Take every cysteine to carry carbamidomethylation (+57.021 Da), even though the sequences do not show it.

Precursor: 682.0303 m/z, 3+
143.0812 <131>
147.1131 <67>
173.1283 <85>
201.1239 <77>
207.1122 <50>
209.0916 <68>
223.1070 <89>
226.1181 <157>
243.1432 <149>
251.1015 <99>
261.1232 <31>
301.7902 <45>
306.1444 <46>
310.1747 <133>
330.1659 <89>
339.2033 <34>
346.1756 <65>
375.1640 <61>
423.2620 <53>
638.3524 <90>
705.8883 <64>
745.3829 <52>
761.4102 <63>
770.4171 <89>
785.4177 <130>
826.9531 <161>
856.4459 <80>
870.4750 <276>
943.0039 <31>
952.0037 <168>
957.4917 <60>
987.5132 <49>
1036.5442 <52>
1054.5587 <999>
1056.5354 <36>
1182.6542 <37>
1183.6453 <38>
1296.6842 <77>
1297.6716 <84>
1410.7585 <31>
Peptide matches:
1. AAYSLELNKPTAFSQLYK [firm, 99%]
Modified residues: none
Chemical formula: C95H146N22O28
Calculated mass: 2043.0677 Da
Mass error: +0.7 ppm
Backbone bonds with an ion: 12 of 17
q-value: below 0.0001
Taxon: Sordaria macrospora
Neutral mass: 2043.069 Da
Identified fragments: 143.0812 -> b2, 147.1131 -> y1, 173.1283 -> internal-SL-CO, 201.1239 -> internal-SL, 223.1070 -> internal-YS-CO, 243.1432 -> internal-NK, 251.1015 -> internal-YS, 306.1444 -> b3, 310.1747 -> y2, 330.1659 -> internal-SLE, 375.1640 -> b4-H2O, 423.2620 -> y3, 638.3524 -> y5, 761.4102 -> y13-NH3^2, 785.4177 -> y6, 856.4459 -> y7, 943.0039 -> y16-NH3^2, 957.4917 -> y8, 1036.5442 -> y9-H2O, 1054.5587 -> y9, 1182.6542 -> y10, 1296.6842 -> y11

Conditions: Source organism: Sordaria macrospora. Experimental condition: strain: R19027 (wild type); genotype: wild type; genome: PRJNA391581; material: mycelium; time: 7 days; medium: BMM liquid medium; method: trypsin digestion, pH 8. The proteins were cleaved with trypsin.